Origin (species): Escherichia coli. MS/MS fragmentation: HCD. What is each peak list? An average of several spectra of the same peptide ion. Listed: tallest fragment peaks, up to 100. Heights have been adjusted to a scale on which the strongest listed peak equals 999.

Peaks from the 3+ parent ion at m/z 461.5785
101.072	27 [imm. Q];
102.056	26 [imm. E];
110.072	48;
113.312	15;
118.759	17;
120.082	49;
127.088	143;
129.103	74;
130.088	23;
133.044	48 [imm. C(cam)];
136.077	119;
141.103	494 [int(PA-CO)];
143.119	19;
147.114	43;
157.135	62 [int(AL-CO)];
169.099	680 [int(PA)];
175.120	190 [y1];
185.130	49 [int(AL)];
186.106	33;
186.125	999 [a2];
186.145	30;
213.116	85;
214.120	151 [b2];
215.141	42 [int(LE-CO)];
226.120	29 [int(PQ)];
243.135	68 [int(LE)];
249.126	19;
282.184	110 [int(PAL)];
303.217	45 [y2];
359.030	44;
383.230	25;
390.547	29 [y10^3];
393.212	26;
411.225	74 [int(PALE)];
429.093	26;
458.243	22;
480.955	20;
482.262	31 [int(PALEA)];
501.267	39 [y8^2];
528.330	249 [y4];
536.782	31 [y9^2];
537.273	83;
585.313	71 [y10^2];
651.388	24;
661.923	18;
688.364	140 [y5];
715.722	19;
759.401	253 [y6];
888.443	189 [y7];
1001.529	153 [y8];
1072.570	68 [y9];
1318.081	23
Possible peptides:
1) NVPALEAC(cam)PQKR (0.99)
Modifications: carbamidomethylation on C8
Elemental formula: C58H99N19O18S
Intensity explained: 81%
Cleavages seen: 9 of 11
Protein match: Small ribosomal subunit protein uS12 (rpsL, P0A7S3)
Residues the ladder does not order: N1-V2, P9-Q10